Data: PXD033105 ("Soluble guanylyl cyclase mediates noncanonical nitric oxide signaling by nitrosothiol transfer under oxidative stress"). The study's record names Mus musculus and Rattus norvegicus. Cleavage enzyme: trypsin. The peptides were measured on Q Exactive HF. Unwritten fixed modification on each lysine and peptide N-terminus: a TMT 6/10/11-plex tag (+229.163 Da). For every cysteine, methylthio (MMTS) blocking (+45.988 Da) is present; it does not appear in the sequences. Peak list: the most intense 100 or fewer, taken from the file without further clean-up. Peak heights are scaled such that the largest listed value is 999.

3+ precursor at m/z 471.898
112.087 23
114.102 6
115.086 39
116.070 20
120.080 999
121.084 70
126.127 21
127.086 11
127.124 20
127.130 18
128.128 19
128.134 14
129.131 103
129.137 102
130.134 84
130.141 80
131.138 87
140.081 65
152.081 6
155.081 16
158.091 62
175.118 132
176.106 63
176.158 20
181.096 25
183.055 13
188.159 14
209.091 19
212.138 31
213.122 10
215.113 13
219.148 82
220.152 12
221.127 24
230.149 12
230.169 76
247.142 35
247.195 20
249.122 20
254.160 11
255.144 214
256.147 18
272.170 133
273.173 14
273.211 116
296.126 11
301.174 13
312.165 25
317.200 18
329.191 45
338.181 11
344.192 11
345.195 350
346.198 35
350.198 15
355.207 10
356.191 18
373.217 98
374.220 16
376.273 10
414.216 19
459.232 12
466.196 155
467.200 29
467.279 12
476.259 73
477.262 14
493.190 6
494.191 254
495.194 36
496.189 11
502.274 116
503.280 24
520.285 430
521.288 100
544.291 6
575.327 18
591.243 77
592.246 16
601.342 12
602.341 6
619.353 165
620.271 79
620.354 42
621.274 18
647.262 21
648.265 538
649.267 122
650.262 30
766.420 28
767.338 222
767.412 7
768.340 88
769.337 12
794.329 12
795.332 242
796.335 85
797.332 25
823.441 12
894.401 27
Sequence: DCPGFVFTPR [secure]
Calculated mass: 1412.6784 Da | Matched intensity: 88% | Bonds covered: 9 of 9 | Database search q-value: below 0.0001 | Neutral mass: 1412.672 Da
Assigned peaks:
112.087 → Imm-R-NH3
120.080 → Imm-F
121.084 → Imm-F isotope
126.127 → tag reporter
127.086 → int(PG-CO)
127.124 → tag reporter
127.130 → tag reporter
128.128 → tag reporter
128.134 → tag reporter
129.131 → tag reporter
129.137 → tag reporter
130.134 → tag reporter
130.141 → tag reporter
131.138 → tag reporter
155.081 → int(PG)
158.091 → y1-NH3
175.118 → y1
219.148 → int(FV-CO)
220.152 → int(FV-CO) isotope
221.127 → int(FT-CO)
230.169 → whole tag
247.142 → int(FV)
249.122 → int(FT)
254.160 → y2-H2O
255.144 → y2-NH3
256.147 → y2-NH3 isotope
272.170 → y2
273.173 → y2 isotope
301.174 → y5-H2O 2+
317.200 → a1
345.195 → b1
346.198 → b1 isotope
355.207 → y3-H2O
356.191 → y3-NH3
373.217 → y3
374.220 → y3 isotope
466.196 → a2
467.200 → a2 isotope
494.191 → b2
495.194 → b2 isotope
502.274 → y4-H2O
503.280 → y4-H2O isotope
520.285 → y4
521.288 → y4 isotope
591.243 → b3
592.246 → b3 isotope
601.342 → y5-H2O
602.341 → y5-H2O isotope
619.353 → y5
620.271 → a4
620.354 → y5 isotope
621.274 → a4 isotope
648.265 → b4
649.267 → b4 isotope
766.420 → y6
767.338 → a5
768.340 → a5 isotope
769.337 → a5 2nd isotope
795.332 → b5
796.335 → b5 isotope
797.332 → b5 2nd isotope
823.441 → y7
894.401 → b6